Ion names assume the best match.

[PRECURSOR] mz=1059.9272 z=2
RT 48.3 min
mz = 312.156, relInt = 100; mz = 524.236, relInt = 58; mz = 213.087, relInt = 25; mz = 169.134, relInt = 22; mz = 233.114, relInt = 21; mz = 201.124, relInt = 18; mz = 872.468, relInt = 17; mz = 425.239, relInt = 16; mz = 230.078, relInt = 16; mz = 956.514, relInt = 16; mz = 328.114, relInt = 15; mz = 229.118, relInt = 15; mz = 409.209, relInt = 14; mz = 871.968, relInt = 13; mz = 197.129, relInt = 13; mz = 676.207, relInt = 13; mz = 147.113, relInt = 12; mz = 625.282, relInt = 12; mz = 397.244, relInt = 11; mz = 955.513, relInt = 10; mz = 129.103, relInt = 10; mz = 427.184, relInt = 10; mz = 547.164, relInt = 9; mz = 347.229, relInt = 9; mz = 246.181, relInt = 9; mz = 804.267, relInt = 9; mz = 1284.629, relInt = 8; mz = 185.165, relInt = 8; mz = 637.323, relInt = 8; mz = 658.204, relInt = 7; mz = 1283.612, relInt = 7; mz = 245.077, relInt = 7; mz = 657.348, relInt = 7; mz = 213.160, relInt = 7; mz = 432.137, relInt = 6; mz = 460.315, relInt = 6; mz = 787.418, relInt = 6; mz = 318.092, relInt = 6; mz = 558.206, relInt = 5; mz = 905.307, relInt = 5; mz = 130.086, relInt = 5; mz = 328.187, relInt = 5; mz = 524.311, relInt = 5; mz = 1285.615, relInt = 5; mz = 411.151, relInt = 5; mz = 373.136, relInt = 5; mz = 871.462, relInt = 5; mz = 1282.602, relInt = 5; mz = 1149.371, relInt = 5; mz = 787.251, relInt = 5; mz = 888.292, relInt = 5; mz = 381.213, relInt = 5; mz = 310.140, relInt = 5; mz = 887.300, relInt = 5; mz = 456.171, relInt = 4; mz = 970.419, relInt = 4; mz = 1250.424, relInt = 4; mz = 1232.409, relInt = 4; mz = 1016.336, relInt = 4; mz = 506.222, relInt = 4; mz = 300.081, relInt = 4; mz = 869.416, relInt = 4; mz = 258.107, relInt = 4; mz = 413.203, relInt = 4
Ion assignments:
233.114 y2
230.078 b2
676.207 b6
547.164 b5
804.267 b7
658.204 b6-H2O
657.348 y6
432.137 b4
905.307 b8
328.187 y3-H2O
1149.371 b10
888.292 b8-NH3
887.300 b8-H2O
1250.424 b11
1232.409 b11-H2O
1016.336 b9-H2O
300.081 b3-NH3
Interpretation: NDSDDEQTEDTPDPVDIVD
Match confidence: very high
Molecular formula: C84H127N21O43; Calculated monoisotopic mass: 2117.8397 Da; Precursor mass error: +0.1 ppm; Explained intensity: 19%; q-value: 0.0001; Source protein: Uncharacterized protein (CNMCM8927_007681, A0AAN5YNG4); Position in protein: 115-133; Neutral mass: 2117.840 Da; Residues the ladder does not order: N1-D2, S3-D4, E9-D10, P12-D13, P14-I17, V18-D19

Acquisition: Sample details: material: conidial surface peptides (trypsin shaving); medium: potato dextrose agar. The protein sample was treated with trypsin for digestion. The data come from Q Exactive HF.